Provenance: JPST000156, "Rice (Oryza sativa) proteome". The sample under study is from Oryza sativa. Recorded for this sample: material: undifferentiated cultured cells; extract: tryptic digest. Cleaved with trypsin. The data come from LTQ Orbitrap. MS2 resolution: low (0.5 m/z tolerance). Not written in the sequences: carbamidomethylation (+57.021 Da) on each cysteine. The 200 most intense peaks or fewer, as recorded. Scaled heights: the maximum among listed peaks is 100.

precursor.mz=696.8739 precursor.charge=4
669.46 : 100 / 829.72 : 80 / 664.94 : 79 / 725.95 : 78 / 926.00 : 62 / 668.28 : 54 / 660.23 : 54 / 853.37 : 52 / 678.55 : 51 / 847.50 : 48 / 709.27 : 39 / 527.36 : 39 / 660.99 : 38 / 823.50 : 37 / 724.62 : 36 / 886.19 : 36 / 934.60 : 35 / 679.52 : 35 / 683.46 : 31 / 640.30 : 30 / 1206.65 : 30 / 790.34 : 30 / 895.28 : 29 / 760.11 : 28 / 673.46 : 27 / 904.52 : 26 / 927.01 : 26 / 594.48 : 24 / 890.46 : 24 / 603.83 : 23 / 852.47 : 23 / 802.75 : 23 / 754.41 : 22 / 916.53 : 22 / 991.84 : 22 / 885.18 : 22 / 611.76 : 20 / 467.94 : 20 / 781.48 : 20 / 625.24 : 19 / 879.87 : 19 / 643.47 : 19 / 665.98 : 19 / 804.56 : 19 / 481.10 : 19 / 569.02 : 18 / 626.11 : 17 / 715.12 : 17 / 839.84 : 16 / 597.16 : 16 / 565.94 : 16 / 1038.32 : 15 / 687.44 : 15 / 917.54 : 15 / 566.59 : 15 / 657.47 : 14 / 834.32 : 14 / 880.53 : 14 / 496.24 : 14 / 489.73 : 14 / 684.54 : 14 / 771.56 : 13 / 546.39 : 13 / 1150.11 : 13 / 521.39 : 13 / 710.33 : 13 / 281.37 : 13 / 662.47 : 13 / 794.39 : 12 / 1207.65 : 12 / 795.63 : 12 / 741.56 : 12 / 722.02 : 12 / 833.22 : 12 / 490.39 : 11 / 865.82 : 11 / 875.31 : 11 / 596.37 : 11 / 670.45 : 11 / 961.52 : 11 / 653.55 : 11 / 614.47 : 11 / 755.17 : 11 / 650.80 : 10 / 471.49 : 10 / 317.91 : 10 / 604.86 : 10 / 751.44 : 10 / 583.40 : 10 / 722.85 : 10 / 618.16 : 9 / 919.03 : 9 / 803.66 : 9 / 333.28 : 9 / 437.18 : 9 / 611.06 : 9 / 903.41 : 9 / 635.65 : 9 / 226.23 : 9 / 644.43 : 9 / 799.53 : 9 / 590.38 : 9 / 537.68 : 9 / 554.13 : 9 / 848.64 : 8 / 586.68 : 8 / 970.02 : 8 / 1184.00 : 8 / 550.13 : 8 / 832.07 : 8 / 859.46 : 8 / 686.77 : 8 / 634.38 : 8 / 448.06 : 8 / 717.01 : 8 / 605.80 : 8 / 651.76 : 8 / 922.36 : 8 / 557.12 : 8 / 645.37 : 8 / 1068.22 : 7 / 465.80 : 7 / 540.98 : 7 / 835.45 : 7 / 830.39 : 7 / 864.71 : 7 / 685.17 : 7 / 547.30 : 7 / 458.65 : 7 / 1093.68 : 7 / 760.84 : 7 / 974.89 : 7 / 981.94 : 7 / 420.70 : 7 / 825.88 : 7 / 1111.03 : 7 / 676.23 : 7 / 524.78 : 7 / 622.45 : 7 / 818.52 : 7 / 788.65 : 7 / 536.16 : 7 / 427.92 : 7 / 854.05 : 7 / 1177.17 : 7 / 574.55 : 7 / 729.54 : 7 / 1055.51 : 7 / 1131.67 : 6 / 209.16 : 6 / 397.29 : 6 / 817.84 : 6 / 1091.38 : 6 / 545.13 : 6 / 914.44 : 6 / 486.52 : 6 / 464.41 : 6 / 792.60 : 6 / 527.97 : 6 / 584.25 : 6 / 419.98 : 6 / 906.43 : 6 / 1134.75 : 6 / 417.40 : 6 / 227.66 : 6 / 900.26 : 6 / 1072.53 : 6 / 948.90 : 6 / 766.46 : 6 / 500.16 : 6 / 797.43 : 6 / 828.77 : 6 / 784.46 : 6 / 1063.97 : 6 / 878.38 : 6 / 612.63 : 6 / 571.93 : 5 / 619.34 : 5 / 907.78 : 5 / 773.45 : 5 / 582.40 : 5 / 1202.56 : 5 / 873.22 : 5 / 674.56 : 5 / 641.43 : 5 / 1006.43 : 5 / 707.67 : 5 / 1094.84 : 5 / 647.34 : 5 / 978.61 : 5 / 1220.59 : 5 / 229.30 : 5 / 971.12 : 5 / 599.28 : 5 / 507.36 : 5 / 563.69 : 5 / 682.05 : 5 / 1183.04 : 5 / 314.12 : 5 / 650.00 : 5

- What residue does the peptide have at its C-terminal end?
  Lysine, symbol K.

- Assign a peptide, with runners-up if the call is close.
  LNAPKHWMLDKLGGAFAPKPSSGPHK
Est. probability: 99%

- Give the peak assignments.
  * 669.46 = y14++
* 829.72 = y23+++
* 725.95 = y15++
* 926.00 = b17++
* 668.28 = b11++
* 853.37 = y24+++
* 847.50 = b7 or y17++
* 709.27 = y7
* 527.36 = y16+++
* 724.62 = b12++
* 934.60 = y9
* 1206.65 = b10
* 890.46 = b16++
* 546.39 = b9++
* 710.33 = y7 isotope
* 1207.65 = b10 isotope
* 978.61 = b8

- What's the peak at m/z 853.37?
  Identity of m/z 853.37: y24+++ - the last 24 residues (APKHWMLDKLGGAFAPKPSSGPHK), charge 3+.

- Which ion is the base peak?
  That's y14++ at m/z 669.46, in other words the last 14 residues (GGAFAPKPSSGPHK), charge 2+.

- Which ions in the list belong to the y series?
  y7, y9, y14, y15, y16, y23 and y24.

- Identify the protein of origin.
  Small ribosomal subunit protein eS4 (RPS4, P49398), residues 12 to 37; number of other genes with the same peptide: 1.